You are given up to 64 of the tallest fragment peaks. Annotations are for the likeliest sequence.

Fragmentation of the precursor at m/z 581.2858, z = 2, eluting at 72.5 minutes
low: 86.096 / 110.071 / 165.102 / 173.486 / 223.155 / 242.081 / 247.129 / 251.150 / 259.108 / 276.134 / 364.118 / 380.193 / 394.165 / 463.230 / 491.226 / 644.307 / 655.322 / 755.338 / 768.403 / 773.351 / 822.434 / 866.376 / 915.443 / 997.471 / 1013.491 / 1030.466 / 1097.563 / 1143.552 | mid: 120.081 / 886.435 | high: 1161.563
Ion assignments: 247.129 [y2 +DL], 394.165 [y3 +M[Oxidation]], 644.307 [y5 +HI], 773.351 [y6 +E], 886.435 [y7 +L], 276.134 [b2 +FQ], 655.322 [b5 +LEH], 768.403 [b6 +I], 915.443 [b7 +M[Oxidation]], 1030.466 [b8 +D], 755.338 [y6-H2O], 822.434 [y7-CH4SO], 997.471 [y8-NH3], 259.108 [b2-NH3], 1161.563 [parent], 380.193 [int LEH], 86.096 [imm(L/I)], 110.071 [imm(H)], 120.081 [imm(F)]
Sequence: FQLEHIM[Oxidation]DL
ID confidence: almost certain
Formula: C52H80N12O16S
Intensity explained: 89%
Backbone bonds with an ion: 7 of 8
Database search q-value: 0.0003
Organism: Homo sapiens
Measured neutral mass: 1160.557 Da
Order not fixed by the main ion series: F1-Q2

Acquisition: Species sampled: Homo sapiens. Recorded for this sample: run type: fraction series; strain: SK-N-MC expressing HLA-A*02:01; material: cells; health: Ewing sarcoma; treatment: untreated; extract: HLA class I peptides (bb7.2 immunoprecipitation); fraction: 7. Digestion protocol: none (no protease). Run on Orbitrap Fusion.